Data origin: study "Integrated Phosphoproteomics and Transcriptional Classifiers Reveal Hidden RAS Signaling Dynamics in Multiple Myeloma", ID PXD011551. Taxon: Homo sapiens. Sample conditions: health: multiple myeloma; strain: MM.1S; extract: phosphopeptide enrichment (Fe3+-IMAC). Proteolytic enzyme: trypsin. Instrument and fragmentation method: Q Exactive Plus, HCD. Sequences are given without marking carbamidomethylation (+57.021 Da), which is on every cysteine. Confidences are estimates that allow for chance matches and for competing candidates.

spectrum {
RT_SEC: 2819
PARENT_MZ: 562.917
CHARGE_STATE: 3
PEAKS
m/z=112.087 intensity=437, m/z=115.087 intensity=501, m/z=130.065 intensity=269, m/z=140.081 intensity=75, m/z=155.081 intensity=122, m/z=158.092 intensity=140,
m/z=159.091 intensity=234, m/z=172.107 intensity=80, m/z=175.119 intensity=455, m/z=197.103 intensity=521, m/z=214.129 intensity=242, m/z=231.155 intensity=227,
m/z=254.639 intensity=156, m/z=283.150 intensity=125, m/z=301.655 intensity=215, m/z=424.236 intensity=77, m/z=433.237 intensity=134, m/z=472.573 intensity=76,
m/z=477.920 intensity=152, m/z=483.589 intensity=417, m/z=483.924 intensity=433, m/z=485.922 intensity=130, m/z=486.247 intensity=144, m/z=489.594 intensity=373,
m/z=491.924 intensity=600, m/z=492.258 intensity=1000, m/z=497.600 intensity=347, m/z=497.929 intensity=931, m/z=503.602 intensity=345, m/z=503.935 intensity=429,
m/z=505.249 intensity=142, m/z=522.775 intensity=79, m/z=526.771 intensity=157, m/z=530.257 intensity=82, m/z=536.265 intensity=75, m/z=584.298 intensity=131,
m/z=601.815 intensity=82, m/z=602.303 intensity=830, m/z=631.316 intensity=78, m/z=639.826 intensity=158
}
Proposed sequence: GRS[+79.9663]RS[+79.9663]PQRPGWSR
ID confidence: 99%
Explained intensity: 41%
Bonds covered: 5 of 12
Protein's organism: Homo sapiens
Neutral mass: 1685.729 Da
Order taken from the database: G1-R2, S3-S5, P6-R8, G10-S12
Fragment matches: y8²⁺ (492.258); y5 (602.303); b2-NH3 (197.103); y1 (175.119); imm(R-NH3) (112.087); b2 (214.129); imm(W) (159.091); y5²⁺ (301.655); y9-H3PO4²⁺ (526.771); y4 (505.249); y1-NH3 (158.092); b3-H3PO4 (283.150); parent-H3PO4³⁺ (530.257)